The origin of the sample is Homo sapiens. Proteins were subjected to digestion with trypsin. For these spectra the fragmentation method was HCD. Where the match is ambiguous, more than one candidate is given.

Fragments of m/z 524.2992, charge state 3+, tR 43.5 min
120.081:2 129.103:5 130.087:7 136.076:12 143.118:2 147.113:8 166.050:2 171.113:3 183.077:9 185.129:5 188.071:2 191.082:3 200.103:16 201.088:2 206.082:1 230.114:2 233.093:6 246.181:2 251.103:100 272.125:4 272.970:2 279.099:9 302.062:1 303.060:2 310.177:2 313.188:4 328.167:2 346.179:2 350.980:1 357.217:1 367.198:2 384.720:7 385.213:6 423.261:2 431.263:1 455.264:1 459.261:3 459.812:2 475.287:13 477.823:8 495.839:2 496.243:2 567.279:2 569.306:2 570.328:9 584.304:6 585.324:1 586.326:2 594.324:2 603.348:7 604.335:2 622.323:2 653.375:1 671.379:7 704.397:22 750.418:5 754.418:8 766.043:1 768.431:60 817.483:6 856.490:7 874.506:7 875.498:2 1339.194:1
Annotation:
147.113  y1
246.181  y2
475.287  y4
603.348  y5
704.397  y6
817.483  y7
874.506  y8
594.324  y11++
750.418  y14++
200.103  b2
313.188  b3
455.264  b5
584.304  b6
754.418  b8
129.103  y1-H2O
130.087  y1-NH3
357.217  y3-NH3
585.324  y5-H2O
586.326  y5-NH3
856.490  y8-H2O
183.077  b2-NH3
367.198  b4-NH3
567.279  b6-NH3
272.125  AAQ[+0.9840] internal
Candidate: AQLAAQ[+0.9840]LGLTQTQVK
P(correct): 99%
Intensity explained: 34%
Bond coverage: 13 of 14
Source protein: Homeobox protein DLX-4 (DLX4, Q92988)
Position in protein: 148-162
Order taken from the database: T12-Q13